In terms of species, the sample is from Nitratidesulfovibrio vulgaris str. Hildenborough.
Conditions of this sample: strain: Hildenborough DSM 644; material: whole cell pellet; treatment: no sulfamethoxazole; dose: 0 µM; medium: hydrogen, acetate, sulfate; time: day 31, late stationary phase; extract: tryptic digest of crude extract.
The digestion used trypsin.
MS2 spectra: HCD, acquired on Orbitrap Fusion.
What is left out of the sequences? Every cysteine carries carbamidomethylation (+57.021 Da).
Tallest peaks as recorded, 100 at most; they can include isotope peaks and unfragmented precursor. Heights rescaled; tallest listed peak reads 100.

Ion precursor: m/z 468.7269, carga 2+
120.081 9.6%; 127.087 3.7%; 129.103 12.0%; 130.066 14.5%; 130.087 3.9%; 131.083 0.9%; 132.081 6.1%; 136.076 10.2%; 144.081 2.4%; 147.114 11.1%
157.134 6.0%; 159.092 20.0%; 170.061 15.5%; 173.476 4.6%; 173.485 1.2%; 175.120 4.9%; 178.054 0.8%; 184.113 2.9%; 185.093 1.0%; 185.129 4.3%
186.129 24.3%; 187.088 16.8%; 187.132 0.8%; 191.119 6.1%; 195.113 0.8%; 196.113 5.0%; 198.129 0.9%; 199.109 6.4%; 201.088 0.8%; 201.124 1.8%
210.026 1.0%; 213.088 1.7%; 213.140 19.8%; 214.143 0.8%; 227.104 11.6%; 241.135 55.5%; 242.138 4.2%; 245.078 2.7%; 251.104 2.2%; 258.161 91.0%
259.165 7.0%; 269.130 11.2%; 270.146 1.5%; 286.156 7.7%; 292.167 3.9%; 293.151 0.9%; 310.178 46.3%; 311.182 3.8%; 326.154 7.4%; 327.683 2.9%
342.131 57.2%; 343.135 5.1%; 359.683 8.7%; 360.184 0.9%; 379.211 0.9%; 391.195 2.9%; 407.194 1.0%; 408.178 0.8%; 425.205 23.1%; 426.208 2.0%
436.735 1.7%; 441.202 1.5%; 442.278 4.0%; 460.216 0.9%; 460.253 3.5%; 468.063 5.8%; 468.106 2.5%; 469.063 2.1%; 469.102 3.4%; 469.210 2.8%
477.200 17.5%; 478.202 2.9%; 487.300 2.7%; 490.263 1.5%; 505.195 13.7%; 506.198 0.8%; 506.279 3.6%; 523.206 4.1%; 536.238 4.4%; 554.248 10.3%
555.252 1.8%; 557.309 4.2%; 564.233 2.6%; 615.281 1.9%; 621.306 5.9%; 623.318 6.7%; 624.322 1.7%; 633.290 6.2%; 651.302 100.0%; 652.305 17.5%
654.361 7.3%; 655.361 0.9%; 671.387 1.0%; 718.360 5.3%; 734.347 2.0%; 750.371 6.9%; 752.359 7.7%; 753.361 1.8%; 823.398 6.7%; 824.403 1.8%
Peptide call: WVPEDYK
Confidence in the match: 0.99
Modified residues: none | Chemical formula: C45H61N9O13 | Theoretical neutral mass: 935.4389 Da | Share of listed intensity explained: 58% | Cleavages seen: 6 of 6 | Precursor neutral mass: 935.439 Da
Fragment ions: 147.114 [y(1)+]; 310.178 [y(2)+]; 425.205 [y(3)+]; 554.248 [y(4)+]; 651.302 [y(5)+]; 326.154 [y(5)++]; 750.371 [y(6)+]; 286.156 [b(2)+]; 129.103 [y(1)-H2O+]; 130.087 [y(1)-NH3+]; 292.167 [y(2)-H2O+]; 293.151 [y(2)-NH3+]; 407.194 [y(3)-H2O+]; 408.178 [y(3)-NH3+]; 536.238 [y(4)-H2O+]; 633.290 [y(5)-H2O+]; 258.161 [a(2)+]; 460.216 [parent-NH3++]; 199.109 [int. PE-CO]; 227.104 [int. PE]; 245.078 [int. ED]; 342.131 [int. PED]; 441.202 [int. VPED]; 505.195 [int. PEDY]; 136.076 [imm Y]; 159.092 [imm W]; 259.165 [a(2)+ 13C]; 311.182 [y(2)+ 13C]; 343.135 [int. PED 13C]; 426.208 [y(3)+ 13C]; 506.198 [int. PEDY 13C]; 555.252 [y(4)+ 13C]; 652.305 [y(5)+ 13C]